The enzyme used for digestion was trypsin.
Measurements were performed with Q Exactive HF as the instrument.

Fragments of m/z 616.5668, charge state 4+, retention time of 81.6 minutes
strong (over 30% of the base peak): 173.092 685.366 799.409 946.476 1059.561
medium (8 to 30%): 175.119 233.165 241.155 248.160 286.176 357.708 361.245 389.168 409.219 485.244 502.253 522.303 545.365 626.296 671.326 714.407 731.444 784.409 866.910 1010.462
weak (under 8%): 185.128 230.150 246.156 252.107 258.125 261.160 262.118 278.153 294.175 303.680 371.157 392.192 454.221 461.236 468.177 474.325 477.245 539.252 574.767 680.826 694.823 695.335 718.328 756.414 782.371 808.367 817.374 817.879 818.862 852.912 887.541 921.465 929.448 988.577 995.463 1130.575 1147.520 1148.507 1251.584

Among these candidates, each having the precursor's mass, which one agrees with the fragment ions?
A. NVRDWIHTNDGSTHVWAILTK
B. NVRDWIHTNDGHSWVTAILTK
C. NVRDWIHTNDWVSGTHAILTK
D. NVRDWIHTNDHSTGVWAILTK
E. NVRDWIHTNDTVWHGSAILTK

Option D: NVRDWIHTNDHSTGVWAILTK. Matches (b and y ions) = 15 for A, 12 for B, 12 for C, 18 for D and 12 for E.

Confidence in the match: 99%
Ion assignments: y2-H2O 230.150 | y2 248.160 | y6-NH3++ 357.708 | y3 361.245 | b7++ 461.236 | y4 474.325 | b4 485.244 | y5 545.365 | b10++ 626.296 | b5 671.326 | b11++ 694.823 | y6 731.444 | a6 756.414 | b6 784.409 | b14-H2O++ 808.367 | b14++ 817.374 | b14++ iso1 817.879 | b15++ 866.910 | y8 887.541 | b7 921.465 | y9 988.577 | b17++ 995.463 | b10 1251.584
Apparently also in the isolation window: NHHLIVLAEGVMHGEEFAAQMK [z=4] - b2 252.107 | y2 278.153 | b3 389.168 | y4 477.245 | b4 502.253 | b6 714.407 | y9 1010.462 | y10 1147.520